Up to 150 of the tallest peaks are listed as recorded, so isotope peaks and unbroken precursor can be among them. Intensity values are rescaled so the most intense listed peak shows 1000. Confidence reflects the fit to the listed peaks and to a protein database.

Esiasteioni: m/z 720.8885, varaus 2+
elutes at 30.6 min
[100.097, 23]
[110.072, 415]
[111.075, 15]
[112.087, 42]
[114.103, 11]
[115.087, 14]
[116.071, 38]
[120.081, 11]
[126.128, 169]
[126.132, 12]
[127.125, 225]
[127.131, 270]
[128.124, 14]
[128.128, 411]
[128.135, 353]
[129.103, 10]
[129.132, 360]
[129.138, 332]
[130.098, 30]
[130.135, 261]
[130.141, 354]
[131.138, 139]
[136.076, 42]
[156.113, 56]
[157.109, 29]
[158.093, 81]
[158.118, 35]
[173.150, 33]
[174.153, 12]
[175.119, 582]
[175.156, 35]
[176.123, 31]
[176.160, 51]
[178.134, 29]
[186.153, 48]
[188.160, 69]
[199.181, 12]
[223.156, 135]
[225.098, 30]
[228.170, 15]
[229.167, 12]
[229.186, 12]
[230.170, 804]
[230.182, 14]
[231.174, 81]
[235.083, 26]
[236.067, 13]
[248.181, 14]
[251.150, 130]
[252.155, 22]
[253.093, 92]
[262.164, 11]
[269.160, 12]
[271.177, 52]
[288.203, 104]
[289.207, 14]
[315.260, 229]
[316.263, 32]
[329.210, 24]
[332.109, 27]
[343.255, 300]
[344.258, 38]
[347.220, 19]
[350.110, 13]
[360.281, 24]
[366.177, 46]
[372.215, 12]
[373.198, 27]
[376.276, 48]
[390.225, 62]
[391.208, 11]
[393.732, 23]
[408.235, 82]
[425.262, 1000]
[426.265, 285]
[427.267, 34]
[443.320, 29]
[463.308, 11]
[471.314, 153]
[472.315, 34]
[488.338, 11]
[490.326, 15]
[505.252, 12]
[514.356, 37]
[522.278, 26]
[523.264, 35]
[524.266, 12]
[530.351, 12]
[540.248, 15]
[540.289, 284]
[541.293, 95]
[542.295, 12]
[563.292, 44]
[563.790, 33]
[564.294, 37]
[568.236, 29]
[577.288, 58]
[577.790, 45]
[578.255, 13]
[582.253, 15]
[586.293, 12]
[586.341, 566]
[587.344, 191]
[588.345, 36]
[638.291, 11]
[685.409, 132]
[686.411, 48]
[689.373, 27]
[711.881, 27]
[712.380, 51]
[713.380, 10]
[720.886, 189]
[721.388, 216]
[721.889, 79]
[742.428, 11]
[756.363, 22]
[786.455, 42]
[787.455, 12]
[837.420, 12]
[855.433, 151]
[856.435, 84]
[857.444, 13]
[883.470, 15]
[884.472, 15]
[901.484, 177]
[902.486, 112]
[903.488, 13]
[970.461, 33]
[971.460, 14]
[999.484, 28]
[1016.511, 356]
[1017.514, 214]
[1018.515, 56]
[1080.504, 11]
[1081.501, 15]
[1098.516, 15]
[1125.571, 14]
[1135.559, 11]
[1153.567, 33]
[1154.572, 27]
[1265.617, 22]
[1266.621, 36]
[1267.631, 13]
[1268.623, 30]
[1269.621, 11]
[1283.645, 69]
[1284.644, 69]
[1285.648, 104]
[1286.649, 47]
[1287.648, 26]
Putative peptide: [TMT6plex]-LQDVTDDHIR
Match confidence: very strong, 99%
Other contenders: none in contention
Molecular formula: C58[13C]4H102N17[15N]O21; Calculated monoisotopic mass: 1439.7571 Da; Bonds covered: 9 of 9; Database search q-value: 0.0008; Taxon: Mus musculus; Measured neutral mass: 1439.762 Da
Peak labels: 110.072: imm. H, 111.075: imm. H isotope, 112.087: imm. R-NH3, 126.128: reporter ion, 126.132: reporter ion, 127.125: reporter ion, 127.131: reporter ion, 128.124: reporter ion, 128.128: reporter ion, 128.135: reporter ion, 129.132: reporter ion, 129.138: reporter ion, 130.135: reporter ion, 130.141: reporter ion, 131.138: reporter ion, 157.109: y1-H2O, 158.093: y1-NH3, 175.119: y1, 176.123: y1 isotope, 223.156: internal-HI-CO, 225.098: internal-DH-CO, 230.170: intact tag, 231.174: intact tag isotope, 251.150: internal-HI, 252.155: internal-HI isotope, 253.093: internal-DH, 271.177: y2-NH3, 288.203: y2, 289.207: y2 isotope, 315.260: a1, 316.263: a1 isotope, 332.109: internal-TDD, 343.255: b1, 344.258: b1 isotope, 366.177: internal-DHI, 408.235: y3-NH3, 425.262: y3, 426.265: y3 isotope, 427.267: y3 2nd isotope, 443.320: a2, 471.314: b2, 472.315: b2 isotope, 522.278: y4-H2O, 523.264: y4-NH3, 524.266: y4-NH3 isotope, 540.289: y4, 541.293: y4 isotope, 542.295: y4 2nd isotope, 577.288: b8^2+, 577.790: b8^2+ isotope, 586.341: b3, 587.344: b3 isotope, 588.345: b3 2nd isotope, 638.291: y5-NH3, 685.409: b4, 686.411: b4 isotope, 711.881: parent-H2O^2+, 712.380: parent-NH3^2+, 720.886: parent^2+, 721.388: parent^2+ isotope, 721.889: parent^2+ 2nd isotope, 756.363: y6, 786.455: b5, 787.455: b5 isotope, 837.420: y7-H2O, 855.433: y7, 856.435: y7 isotope, 857.444: y7 2nd isotope, 883.470: b6-H2O, 884.472: b6-H2O isotope, 901.484: b6, 902.486: b6 isotope, 903.488: b6 2nd isotope, 970.461: y8, 971.460: y8 isotope, 999.484: b7-NH3, 1016.511: b7, 1017.514: b7 isotope, 1018.515: b7 2nd isotope, 1080.504: y9-H2O, 1081.501: y9-NH3, 1098.516: y9, 1125.571: a8, 1135.559: b8-H2O, 1153.567: b8, 1154.572: b8 isotope

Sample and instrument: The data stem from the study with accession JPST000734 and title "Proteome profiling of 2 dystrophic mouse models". The sample comes from Mus musculus. Experimental condition: strain: C57BL/6 background; material: tibialis anterior muscle; health: mixed: healthy and Duchenne muscular dystrophy models; multiplexed genotypes: wild type, mdx, mdx52 (3 mice each); fraction: IEF fraction 36. The protease here was trypsin. Mass spectrometer: Q Exactive. Fragmentation method: HCD.